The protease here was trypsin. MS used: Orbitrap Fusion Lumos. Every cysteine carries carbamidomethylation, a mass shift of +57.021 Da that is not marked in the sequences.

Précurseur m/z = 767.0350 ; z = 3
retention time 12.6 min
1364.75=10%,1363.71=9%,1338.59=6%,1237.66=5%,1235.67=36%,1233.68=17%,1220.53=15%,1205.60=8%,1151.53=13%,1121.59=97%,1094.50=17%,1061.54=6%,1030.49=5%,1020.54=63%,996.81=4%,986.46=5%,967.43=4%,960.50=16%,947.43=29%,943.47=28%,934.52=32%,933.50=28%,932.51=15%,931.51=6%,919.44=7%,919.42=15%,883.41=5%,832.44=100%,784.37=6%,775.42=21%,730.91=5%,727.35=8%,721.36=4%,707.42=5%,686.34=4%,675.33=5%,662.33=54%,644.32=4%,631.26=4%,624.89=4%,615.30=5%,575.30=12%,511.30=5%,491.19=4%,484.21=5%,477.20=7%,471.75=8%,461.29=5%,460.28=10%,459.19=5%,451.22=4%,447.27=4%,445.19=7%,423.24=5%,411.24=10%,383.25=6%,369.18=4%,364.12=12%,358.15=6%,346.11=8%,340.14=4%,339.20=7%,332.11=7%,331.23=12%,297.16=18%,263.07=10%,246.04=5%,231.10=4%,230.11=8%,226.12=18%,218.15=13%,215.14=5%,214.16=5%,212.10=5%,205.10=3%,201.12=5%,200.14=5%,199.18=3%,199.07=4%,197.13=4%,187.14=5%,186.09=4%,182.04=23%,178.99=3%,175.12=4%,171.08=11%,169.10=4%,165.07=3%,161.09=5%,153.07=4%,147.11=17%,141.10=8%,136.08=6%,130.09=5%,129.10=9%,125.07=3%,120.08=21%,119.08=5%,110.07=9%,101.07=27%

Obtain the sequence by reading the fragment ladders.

The neutral mass of the precursor (m/z 767.0350, 3+) is 2298.083 Da.

y series (read from the C-terminus; start 19.018, water plus a proton):
y1 147.11: +128.09 = K
y2 218.15: +71.04 = A
y3 331.23: +113.08 = L/I
y4 460.28: +129.05 = E
y5 575.30: +115.02 = D
y6 662.33: +87.03 = S
y7 775.42: +113.09 = L/I
y8 832.44: +57.02 = G
y9 960.50: +128.06 = Q
y10 1061.54: +101.04 = T
y12 1205.60: +144.06 = a gap (could be G + S, in either order)
Step from the final y ion to the whole peptide (MH+): 1093.49 = an open gap

In the b series, reading runs from the N-terminus and begins at a proton (1.007):
b2 263.07: +262.06 = a gap (could be D + M(+15.99), or M + M, in either order)
b3 364.12: +101.05 = T
b4 477.20: +113.08 = L/I
b6 727.35: +250.15 = a gap (could be H + L/I, in either order)
b7 784.37: +57.02 = G
b8 947.43: +163.06 = Y
b9 1094.50: +147.07 = F
b10 1151.53: +57.03 = G

b 1151.53 plus y 1061.54 differs from the neutral mass plus two protons by 87.03 = S

The steps fix [262.06 Da]TL[250.15 Da]GYFGSTQGLSDELAK, where a mass stands for residues that they leave open. L is written for L/I.

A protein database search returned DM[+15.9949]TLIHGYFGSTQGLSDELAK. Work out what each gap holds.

DM[+15.9949] accounts for the 262.06 gap (calc. 262.062).
IH accounts for the 250.15 gap (calc. 250.143).
Its calculated mass is 2298.084 Da, and the precursor gives 2298.083.

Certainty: 99%
Matched peaks: 147.11: y1; 218.15: y2; 331.23: y3; 460.28: y4; 575.30: y5; 662.33: y6; 775.42: y7; 832.44: y8; 960.50: y9; 1061.54: y10; 1205.60: y12; 263.07: b2; 364.12: b3; 477.20: b4; 727.35: b6; 784.37: b7; 947.43: b8; 1094.50: b9; 1151.53: b10; 129.10: y1-H2O; 130.09: y1-NH3; 200.14: y2-H2O; 201.12: y2-NH3; 644.32: y6-H2O; 943.47: y9-NH3; 471.75: y9-H2O^2; 346.11: b3-H2O; 459.19: b4-H2O; 1220.53: b11-H2O; 919.44: a8; 186.09: internal QG; 187.14: internal TL-CO; 197.13: internal TL-H2O; 205.10: internal FG; 212.10: internal TQ-H2O; 215.14: internal TL; 230.11: internal TQ; 332.11: internal SDE; 445.19: internal LSDE; 101.07: immonium Q; 110.07: immonium H; 120.08: immonium F; 136.08: immonium Y